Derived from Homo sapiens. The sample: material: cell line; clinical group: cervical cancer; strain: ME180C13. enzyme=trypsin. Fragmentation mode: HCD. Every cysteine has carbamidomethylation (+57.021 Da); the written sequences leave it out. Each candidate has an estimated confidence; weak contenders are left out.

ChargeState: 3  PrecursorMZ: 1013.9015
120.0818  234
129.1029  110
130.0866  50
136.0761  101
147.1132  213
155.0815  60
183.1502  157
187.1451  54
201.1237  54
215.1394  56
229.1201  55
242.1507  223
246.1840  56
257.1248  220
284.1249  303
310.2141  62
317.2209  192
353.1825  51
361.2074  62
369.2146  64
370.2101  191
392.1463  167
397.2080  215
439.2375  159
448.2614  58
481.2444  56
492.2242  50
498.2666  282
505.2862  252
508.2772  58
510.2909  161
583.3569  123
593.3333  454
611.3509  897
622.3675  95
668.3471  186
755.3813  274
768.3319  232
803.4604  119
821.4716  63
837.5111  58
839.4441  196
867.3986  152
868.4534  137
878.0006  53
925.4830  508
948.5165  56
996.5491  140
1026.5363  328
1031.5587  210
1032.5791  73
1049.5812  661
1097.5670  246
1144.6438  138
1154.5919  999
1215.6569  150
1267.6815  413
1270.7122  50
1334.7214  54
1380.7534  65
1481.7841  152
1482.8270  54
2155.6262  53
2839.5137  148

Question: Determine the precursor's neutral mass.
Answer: Neutral mass: 3038.683 Da; formula: (m/z − 1.00728) × 3.

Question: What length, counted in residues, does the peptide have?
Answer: The peptide has 29 residues.

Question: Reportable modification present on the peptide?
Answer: No modification to report.

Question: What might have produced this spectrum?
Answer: LQQQLPMPIPGELLTLIGATGISYGMGLK, probability 99%

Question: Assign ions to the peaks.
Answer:
ion	m/z
y1+ +K	147.11
y3+ +GL	317.22
y4+ +M	448.26
y5+ +G	505.29
y6+ +Y	668.35
y7+ +S	755.38
y8+ +I	868.45
y9+ +G	925.48
y10+ +T	1026.54
y11+ +A	1097.57
y12+ +G	1154.59
y13+ +I	1267.68
y14+ +L	1380.75
y15+ +T	1481.78
b2+ +LQ	242.15
b3+ +Q	370.21
b4+ +Q	498.27
b5+ +L	611.35
b7+ +PM	839.44
b9+ +PI	1049.58
y1-H2O+	129.10
y1-NH3+	130.09
b3-NH3+	353.18
b4-NH3+	481.24
b5-H2O+	593.33
b9-H2O+	1031.56
a5+	583.36
PG internal	155.08
LT-CO internal	187.15
IS internal	201.12
LT internal	215.14
QQ internal	257.12
PGE internal	284.12
IPGE internal	397.21
LPMP internal	439.24
PGELL internal	510.29
imm Y	136.08

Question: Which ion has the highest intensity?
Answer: At m/z 1154.5919: y12+, corresponding to the last 12 residues (GATGISYGMGLK), charge 1+.

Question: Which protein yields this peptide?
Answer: Solute carrier family 26 member 6 (SLC26A6, Q9BXS9), residues 287 to 315.

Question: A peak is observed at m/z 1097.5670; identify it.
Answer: Ion y11+ is the peak at m/z 1097.5670: the last 11 residues (ATGISYGMGLK), charge 1+.